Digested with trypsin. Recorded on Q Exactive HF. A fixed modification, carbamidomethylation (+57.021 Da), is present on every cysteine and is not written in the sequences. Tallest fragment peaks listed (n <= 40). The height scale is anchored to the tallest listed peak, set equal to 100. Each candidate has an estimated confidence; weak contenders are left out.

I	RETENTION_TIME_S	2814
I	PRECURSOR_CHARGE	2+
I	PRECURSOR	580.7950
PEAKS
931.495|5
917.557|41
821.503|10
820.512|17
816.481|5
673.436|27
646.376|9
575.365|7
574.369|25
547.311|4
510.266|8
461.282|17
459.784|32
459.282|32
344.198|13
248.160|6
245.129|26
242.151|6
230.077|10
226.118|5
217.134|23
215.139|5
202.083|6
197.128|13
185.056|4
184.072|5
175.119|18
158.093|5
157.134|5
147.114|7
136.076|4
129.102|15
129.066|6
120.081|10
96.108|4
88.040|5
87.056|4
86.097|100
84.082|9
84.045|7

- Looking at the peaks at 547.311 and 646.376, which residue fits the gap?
  Gap: 99.065 | Match: valine (V) | Residue mass: 99.068

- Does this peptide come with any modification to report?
  No modifications to list.

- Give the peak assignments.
  84.08 imm(K-NH3) | 86.10 imm(L/I) | 87.06 a1 | 88.04 imm(D) | 129.10 y1-H2O | 147.11 y1 | 202.08 a2 | 230.08 b2 | 248.16 y2 | 547.31 y5 | 646.38 y6 | 816.48 y8

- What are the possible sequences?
    NDDGLVDLATK | 99%

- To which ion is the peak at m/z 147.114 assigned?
  m/z 147.114 = y1; the last residue (K), charge 1+.